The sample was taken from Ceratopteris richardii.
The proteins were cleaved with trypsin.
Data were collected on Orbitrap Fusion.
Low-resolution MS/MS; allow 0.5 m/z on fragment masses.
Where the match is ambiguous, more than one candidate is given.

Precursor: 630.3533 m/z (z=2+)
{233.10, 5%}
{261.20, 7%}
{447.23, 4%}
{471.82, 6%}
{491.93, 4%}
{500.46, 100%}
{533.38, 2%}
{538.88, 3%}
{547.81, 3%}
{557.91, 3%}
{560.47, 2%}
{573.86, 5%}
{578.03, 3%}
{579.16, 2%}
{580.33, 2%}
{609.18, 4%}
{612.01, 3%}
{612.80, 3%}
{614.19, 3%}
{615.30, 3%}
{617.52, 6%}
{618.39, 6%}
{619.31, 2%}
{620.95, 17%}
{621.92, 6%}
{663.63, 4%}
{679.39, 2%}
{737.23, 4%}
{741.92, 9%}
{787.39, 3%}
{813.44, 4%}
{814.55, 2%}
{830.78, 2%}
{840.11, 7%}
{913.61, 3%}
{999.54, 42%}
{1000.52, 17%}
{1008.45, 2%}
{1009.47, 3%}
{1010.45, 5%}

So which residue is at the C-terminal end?
That is lysine (K).

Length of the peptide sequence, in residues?
It has 12 residues.

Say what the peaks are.
447.23 y4
560.47 y5 +I
787.39 y8 +GLG
999.54 y10 +PD
500.46 y10++
573.86 y11++ +F
813.44 b8
233.10 a2
615.30 a6
620.95 precursor-H2O++
814.55 b8 isotope
1000.52 y10 isotope

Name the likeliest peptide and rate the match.
IFPDGLGISVNK
Confidence: 99%

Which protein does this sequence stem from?
Beta-glucosidase (KP509_11G082200, A0A8T2TRM4), residues 111 to 122.